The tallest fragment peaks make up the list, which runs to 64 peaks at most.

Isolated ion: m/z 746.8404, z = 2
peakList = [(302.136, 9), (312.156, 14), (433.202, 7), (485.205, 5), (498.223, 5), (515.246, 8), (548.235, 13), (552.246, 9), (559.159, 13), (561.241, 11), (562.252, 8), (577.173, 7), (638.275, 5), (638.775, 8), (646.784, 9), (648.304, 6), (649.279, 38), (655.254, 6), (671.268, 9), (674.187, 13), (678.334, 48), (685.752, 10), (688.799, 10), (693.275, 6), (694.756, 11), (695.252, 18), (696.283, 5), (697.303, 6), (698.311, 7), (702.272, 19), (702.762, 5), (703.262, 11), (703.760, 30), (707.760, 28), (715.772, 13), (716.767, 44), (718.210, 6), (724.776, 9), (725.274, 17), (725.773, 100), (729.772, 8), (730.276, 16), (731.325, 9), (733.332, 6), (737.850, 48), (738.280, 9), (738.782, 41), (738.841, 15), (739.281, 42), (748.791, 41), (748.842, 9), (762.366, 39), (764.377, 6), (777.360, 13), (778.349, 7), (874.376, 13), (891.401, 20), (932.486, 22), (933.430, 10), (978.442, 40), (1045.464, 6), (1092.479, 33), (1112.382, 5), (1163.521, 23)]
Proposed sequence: VTEANSELTN[+0.9840]EER
Probability correct: 0.98
Close rivals: n/a
PTMs: deamidation on N10
Chemical formula: C59H97N17O28
Share of listed intensity explained: 33%
Neutral mass: 1491.666 Da
What each peak is:
302.136 internal TEA
312.156 b3-H2O
433.202 y3
498.223 b5-NH3
515.246 b5
548.235 y4
638.275 y11-NH3²⁺
638.775 y11-NH3²⁺+i
646.784 y11²⁺
649.279 y5
688.799 y12-NH3²⁺
697.303 y12²⁺
731.325 b7
737.850 precursor-H2O²⁺
762.366 y6
874.376 y7-NH3
891.401 y7
978.442 y8
1092.479 y9
1163.521 y10

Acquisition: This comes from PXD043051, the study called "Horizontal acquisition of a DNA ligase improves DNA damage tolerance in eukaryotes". The material is from Adineta vaga. Sample conditions: material: whole animal soluble protein extract. Proteins were subjected to digestion with trypsin. Measured on timsTOF Pro.